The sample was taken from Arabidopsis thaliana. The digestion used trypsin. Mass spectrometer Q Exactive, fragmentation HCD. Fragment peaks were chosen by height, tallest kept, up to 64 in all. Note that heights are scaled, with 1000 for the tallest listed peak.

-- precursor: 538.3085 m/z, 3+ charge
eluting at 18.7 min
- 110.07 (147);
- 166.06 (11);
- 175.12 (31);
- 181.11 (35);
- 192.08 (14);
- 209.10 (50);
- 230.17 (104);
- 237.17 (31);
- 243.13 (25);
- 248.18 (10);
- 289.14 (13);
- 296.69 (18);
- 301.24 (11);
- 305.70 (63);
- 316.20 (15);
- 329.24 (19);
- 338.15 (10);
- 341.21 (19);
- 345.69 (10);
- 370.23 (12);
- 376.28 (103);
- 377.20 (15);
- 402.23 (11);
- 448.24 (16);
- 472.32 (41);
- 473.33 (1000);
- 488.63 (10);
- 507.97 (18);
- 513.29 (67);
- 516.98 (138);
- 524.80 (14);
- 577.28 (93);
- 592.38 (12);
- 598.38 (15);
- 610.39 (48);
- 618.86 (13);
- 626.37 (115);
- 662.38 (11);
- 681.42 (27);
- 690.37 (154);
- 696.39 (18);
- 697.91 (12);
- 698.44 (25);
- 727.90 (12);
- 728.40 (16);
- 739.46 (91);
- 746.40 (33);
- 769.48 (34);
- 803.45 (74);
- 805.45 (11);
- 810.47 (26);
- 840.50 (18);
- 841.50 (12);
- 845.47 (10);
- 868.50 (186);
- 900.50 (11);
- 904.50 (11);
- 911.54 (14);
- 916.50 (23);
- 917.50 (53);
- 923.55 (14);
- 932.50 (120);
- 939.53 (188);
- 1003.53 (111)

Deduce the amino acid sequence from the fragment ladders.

Since the precursor at m/z 538.3085 has charge 3+, its neutral mass is 1611.904 Da.

The y series is read from the C-terminus and starts from water plus a proton (19.018):
y1 376.28: +357.26 = K(+229.16)
y2 473.33: +97.05 = P
y3 610.39: +137.06 = H
y4 681.42: +71.03 = A
y5 810.47: +129.05 = E
y6 923.55: +113.08 = L/I
Whole peptide (MH+) minus the last y ion: 689.36 = residues left unassigned

b ions in order from the N-terminus, measured from a proton (1.007):
b1 377.20: +376.19 = M(+15.99) with the terminal +229.16
b2 448.24: +71.04 = A
b3 577.28: +129.04 = E
b4 690.37: +113.09 = L/I
b5 803.45: +113.08 = L/I
b6 932.50: +129.05 = E
b7 1003.53: +71.03 = A
Whole peptide (MH+, less water) minus the last b ion: 591.37 = residues left unassigned

The peptide that matches is [+229.1629]-M[+15.9949]AEILEAHPK[+229.1629], with a calculated mass of 1611.906 Da. The mass differences alone cannot distinguish L from I.

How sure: 0.99
Identified fragments: 376.28 y1, 473.33 y2, 237.17 y2(2+), 610.39 y3, 305.70 y3(2+), 681.42 y4, 341.21 y4(2+), 810.47 y5, 923.55 y6, 618.86 y9(2+), 377.20 b1, 448.24 b2, 577.28 b3, 690.37 b4, 803.45 b5, 932.50 b6, 1003.53 b7, 513.29 b3-64, 626.37 b4-64, 739.46 b5-64, 868.50 b6-64, 939.53 b7-64, 904.50 a6, 516.98 parent-64(3+), 181.11 int AH-28, 209.10 int AH, 243.13 int EI, 338.15 int EAH, 110.07 imm(H), 230.17 cleaved tag